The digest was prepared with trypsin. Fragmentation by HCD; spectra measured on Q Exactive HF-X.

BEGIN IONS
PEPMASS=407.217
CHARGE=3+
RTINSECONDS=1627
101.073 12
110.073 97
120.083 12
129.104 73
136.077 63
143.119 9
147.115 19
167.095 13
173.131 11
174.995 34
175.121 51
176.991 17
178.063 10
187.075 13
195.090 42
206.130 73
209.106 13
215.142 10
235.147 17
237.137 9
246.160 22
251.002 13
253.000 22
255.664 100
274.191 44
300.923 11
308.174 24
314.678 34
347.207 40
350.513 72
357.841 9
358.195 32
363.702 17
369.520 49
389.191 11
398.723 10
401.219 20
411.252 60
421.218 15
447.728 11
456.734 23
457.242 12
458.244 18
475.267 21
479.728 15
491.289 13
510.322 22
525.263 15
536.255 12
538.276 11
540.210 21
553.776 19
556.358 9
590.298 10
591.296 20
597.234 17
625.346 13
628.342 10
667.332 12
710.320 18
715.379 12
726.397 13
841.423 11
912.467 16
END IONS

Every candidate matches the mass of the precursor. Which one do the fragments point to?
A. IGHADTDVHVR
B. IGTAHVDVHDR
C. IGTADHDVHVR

(A)

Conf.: 0.99
Peak identities: 175.121 y1 +R | 274.191 y2 +V | 411.252 y3 +H | 206.130 y3^2 | 510.322 y4 +V | 255.664 y4^2 | 625.346 y5 +D | 726.397 y6 +T | 363.702 y6^2 | 841.423 y7 +D | 421.218 y7^2 | 912.467 y8 +A | 456.734 y8^2 | 525.263 y9^2 +H | 350.513 y9^3 | 553.776 y10^2 +G | 369.520 y10^3 | 308.174 b3 +IGH | 710.320 b7 | 447.728 y8-18^2 | 143.119 a2 | 167.095 internal GH-28 | 187.075 internal AD | 195.090 internal GH | 209.106 internal HA | 237.137 internal VH | 110.073 imm(H)